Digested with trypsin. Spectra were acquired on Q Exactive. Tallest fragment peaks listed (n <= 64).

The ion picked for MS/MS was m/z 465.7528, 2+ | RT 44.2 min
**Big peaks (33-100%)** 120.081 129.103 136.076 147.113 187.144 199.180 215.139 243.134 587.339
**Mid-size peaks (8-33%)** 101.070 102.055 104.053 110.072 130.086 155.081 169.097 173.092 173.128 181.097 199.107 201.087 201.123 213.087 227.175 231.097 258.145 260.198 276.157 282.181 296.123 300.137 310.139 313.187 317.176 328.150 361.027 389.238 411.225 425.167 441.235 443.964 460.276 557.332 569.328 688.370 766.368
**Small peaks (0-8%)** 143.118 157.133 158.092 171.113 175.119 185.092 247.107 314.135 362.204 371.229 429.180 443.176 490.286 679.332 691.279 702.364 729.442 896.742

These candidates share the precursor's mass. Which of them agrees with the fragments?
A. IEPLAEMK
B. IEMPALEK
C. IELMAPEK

B
Compare the matched b and y ions: 3 for A, 7 for B and 4 for C.

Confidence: firm, 99%
Annotated peaks: 147.113 y1, 276.157 y2, 389.238 y3, 460.276 y4, 557.332 y5, 688.370 y6, 243.134 b2, 129.103 y1-H2O, 130.086 y1-NH3, 258.145 y2-H2O, 371.229 y3-H2O, 215.139 a2, 282.181 internal PAL, 300.137 internal MPA, 411.225 internal PALE, 429.180 internal EMPA, 102.055 Imm-E, 104.053 Imm-M